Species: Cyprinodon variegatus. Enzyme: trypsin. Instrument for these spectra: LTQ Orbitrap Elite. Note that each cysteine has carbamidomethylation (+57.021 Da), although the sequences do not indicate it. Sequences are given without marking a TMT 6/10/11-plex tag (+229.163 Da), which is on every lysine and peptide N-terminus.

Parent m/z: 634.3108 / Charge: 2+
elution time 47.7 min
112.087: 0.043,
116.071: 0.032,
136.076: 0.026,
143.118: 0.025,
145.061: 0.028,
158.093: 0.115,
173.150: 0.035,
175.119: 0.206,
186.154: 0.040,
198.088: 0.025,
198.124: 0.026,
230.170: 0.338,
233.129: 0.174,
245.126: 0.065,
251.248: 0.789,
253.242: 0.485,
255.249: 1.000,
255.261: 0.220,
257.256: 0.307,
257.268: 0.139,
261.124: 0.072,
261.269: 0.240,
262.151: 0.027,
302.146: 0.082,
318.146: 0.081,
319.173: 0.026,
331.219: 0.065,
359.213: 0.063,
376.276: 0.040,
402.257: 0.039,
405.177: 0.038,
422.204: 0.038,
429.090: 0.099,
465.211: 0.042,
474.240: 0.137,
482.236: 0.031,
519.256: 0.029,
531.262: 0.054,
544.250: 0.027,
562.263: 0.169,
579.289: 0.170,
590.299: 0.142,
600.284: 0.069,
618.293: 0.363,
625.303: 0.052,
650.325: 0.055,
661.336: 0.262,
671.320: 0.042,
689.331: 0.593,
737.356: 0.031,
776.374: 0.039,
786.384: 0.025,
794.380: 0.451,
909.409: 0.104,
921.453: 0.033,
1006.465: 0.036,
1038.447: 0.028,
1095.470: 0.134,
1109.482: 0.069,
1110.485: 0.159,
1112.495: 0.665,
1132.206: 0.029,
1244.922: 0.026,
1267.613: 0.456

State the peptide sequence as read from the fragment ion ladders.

For the precursor at m/z 634.3108 in charge state 2+, the neutral mass is 1266.607 Da.

y fragments, read from the C-terminus, starting with one water and one proton (19.018):
y1 175.119: +156.101 = R
y2 262.151: +87.032 = S
y3 319.173: +57.022 = G
y4 482.236: +163.063 = Y
y5 579.289: +97.053 = P
y6 650.325: +71.036 = A
y7 737.356: +87.031 = S
y8 794.380: +57.024 = G
y9 909.409: +115.029 = D
Last y ion to whole peptide (MH+): 358.21 = E with the terminal +229.16

Starting from a proton (1.007), the b series reads from the N-terminus:
b1 359.213: +358.206 = E with the terminal +229.16
b2 474.240: +115.027 = D
b3 531.262: +57.022 = G
b4 618.293: +87.031 = S
b5 689.331: +71.038 = A
b6 786.384: +97.053 = P
b8 1006.465: +220.081 = a mass that would fit G + Y
Between the last b ion and the whole peptide (MH+ - H2O): 243.14 = a mass that would fit R + S

Peptide: EDGSAPYGSR | calculated mass: 1266.604 Da.

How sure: near certain
Peak identities: 175.119: y(1), 262.151: y(2), 319.173: y(3), 482.236: y(4), 579.289: y(5), 650.325: y(6), 737.356: y(7), 794.380: y(8), 909.409: y(9), 359.213: b(1), 474.240: b(2), 531.262: b(3), 618.293: b(4), 689.331: b(5), 786.384: b(6), 1006.465: b(8), 158.093: y(1)-NH3, 245.126: y(2)-NH3, 302.146: y(3)-NH3, 465.211: y(4)-NH3, 562.263: y(5)-NH3, 776.374: y(8)-H2O, 600.284: b(4)-H2O, 671.320: b(5)-H2O, 331.219: a(1), 590.299: a(4), 661.336: a(5), 625.303: precursor-H2O++, 1267.613: precursor, 318.146: internal-PYG, 405.177: internal-PYGS, 112.087: imm R-NH3, 136.076: imm Y, 230.170: intact tag